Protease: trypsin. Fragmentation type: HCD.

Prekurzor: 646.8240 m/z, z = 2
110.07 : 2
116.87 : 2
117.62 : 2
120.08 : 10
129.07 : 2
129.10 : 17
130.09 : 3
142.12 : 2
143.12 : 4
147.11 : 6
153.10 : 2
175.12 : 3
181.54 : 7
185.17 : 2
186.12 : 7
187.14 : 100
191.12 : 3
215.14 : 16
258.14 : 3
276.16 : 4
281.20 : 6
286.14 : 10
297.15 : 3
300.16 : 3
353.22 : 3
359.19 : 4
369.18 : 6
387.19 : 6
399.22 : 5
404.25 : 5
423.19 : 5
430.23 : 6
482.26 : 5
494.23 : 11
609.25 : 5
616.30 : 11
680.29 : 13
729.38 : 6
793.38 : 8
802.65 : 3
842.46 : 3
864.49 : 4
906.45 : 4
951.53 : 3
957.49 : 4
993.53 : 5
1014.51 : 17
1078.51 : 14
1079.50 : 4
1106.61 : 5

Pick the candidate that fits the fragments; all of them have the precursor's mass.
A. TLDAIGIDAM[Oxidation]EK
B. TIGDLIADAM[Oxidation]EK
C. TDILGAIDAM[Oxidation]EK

(B)

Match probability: 99%
Fragment matches:
- 147.11: y1
- 276.16: y2
- 423.19: y3
- 494.23: y4
- 609.25: y5
- 680.29: y6
- 793.38: y7
- 906.45: y8
- 1078.51: y10
- 215.14: b2
- 387.19: b4
- 129.10: y1-H2O
- 130.09: y1-NH3
- 258.14: y2-H2O
- 430.23: y4-CH4SO
- 616.30: y6-CH4SO
- 729.38: y7-CH4SO
- 842.46: y8-CH4SO
- 1014.51: y10-CH4SO
- 369.18: b4-H2O
- 482.26: b5-H2O
- 187.14: a2
- 286.14: internal IGD
- 300.16: internal IAD
- 399.22: internal IGDL